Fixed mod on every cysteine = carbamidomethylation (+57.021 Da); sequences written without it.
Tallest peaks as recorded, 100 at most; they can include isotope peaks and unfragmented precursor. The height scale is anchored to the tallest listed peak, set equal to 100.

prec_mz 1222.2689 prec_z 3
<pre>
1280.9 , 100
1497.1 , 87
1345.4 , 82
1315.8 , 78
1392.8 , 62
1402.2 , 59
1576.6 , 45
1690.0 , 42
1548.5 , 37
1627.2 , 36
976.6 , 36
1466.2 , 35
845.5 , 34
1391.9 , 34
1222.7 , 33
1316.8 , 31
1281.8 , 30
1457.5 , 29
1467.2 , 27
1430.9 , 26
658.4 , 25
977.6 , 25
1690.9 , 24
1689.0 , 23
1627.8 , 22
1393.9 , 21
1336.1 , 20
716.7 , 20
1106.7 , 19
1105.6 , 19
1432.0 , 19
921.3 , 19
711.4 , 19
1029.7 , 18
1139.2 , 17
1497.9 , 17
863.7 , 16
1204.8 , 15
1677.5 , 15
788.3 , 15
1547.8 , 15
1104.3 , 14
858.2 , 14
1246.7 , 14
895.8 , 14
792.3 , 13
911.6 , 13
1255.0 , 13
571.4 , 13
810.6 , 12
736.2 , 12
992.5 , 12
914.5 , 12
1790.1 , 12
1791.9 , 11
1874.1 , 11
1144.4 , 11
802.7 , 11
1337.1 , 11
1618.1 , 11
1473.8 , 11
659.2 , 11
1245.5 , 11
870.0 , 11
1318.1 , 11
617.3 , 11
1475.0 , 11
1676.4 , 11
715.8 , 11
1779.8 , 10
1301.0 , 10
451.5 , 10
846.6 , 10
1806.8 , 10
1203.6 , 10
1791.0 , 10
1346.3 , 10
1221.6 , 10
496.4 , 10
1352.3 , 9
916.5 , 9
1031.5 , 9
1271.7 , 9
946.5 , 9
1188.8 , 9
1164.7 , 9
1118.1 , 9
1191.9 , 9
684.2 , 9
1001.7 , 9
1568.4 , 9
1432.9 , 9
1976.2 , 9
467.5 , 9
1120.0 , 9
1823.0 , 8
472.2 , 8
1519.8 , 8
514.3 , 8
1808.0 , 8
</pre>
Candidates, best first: {"LAEVTGYEIEPADDLIESSSDN[+0.9840]GAYITVHSAIKR": "probable, 85%"}
Molecular formula: C159H250N40O59
Calculated monoisotopic mass: 3663.7792 Da
Error: +1.6 ppm
Matched intensity: 43%
Cleavages seen: 15 of 33
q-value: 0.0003
Protein: Aspartate ammonia-lyase (aspA, U1EXG3)
Neutral mass: 3663.785 Da
Stretches of unproven order: L1-E3, P11-D13, D14-E17, S18-D21, G23-I26, H29-R34
Peak annotations: 496.4 (b5-H2O) | 514.3 (b5) | 571.4 (b6) | 711.4 (y6) | 810.6 (y7) | 845.5 (b8-H2O) | 846.6 (b8-H2O isotope) | 863.7 (b8) | 911.6 (y8) | 976.6 (b9) | 977.6 (b9 isotope) | 1105.6 (b10) | 1118.1 (b21++ or y31+++) | 1139.2 (y21++) | 1280.9 (y24++) | 1315.8 (y12) | 1316.8 (y12 isotope) | 1345.4 (y25++) | 1392.8 (y26-H2O++) | 1402.2 (y26++) | 1430.9 (y13) | 1432.0 (y13 isotope) | 1466.2 (y27++) | 1547.8 (y28++) | 1576.6 (y29++) | 1627.2 (y30++) | 1676.4 (y31++) | 1806.8 (y17)

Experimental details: Source organism: Cutibacterium granulosum DSM 20700. Peptides were generated by digestion with trypsin. These are CID spectra acquired on Orbitrap Fusion Lumos. The fragment scans are low resolution (about ±0.5 m/z).